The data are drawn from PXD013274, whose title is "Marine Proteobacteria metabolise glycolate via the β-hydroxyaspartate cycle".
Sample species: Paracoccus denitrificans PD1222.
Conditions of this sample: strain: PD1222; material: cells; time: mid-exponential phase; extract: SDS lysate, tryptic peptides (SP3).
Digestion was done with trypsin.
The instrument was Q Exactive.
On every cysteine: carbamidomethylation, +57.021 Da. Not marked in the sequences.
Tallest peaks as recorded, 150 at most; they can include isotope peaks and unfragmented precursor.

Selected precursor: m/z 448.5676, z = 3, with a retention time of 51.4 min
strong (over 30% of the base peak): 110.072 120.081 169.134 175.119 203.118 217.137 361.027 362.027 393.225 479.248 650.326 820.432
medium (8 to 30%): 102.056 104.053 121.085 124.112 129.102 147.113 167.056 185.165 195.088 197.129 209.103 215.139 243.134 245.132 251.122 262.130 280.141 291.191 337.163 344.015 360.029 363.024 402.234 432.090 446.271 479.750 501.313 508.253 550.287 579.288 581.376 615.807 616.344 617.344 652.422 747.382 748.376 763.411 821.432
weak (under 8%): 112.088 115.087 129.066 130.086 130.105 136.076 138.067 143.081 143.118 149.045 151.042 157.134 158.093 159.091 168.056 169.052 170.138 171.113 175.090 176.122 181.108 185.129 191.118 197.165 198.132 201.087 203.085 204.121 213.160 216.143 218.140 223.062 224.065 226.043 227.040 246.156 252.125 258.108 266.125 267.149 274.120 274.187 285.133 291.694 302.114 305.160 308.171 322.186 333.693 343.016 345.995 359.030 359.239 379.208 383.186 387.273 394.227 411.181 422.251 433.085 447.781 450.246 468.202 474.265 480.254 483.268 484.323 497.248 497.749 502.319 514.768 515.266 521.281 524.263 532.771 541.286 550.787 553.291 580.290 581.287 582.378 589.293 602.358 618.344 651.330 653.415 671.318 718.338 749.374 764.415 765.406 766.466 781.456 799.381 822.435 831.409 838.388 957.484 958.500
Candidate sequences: {"LMAAHGLAADAFR": "secure, 99%"}
Mods: none | Formula: C59H94N18O16S | Calculated monoisotopic mass: 1342.6816 Da | Precursor mass error: -0.5 ppm | Matched intensity: 42% | Backbone bonds with an ion: 12 of 12 | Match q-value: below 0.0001 | Source protein: Porphobilinogen deaminase (hemC, A1B853) | Neutral mass: 1342.681 Da
Marked peaks: 104.053: immonium M, 110.072: immonium H, 112.088: immonium R-NH3, 120.081: immonium F, 121.085: immonium F M+1, 158.093: y1-NH3, 175.119: y1, 176.122: y1 M+1, 217.137: a2, 218.140: a2 M+1, 245.132: b2, 258.108: int(AAD), 266.125: int(AHG), 274.120: int(MAA), 280.141: int(AAH), 305.160: y2-NH3, 308.171: int(HGL), 322.186: y2, 337.163: int(AAHG), 379.208: int(AHGL), 393.225: y3, 394.227: y3 M+1, 411.181: int(MAAH), 479.248: y9++, 479.750: y9++ M+1, 480.254: y9++ M+2, 508.253: y4, 514.768: y10++, 515.266: y10++ M+1, 524.263: b5, 541.286: y11-H2O++, 550.287: y11++, 550.787: y11++ M+1, 553.291: a6, 579.288: y5, 580.290: y5 M+1, 581.287: b6, 615.807: y12++, 650.326: y6, 651.330: y6 M+1, 763.411: y7, 764.415: y7 M+1, 765.406: b8, 820.432: y8, 821.432: y8 M+1, 822.435: y8 M+2, 957.484: y9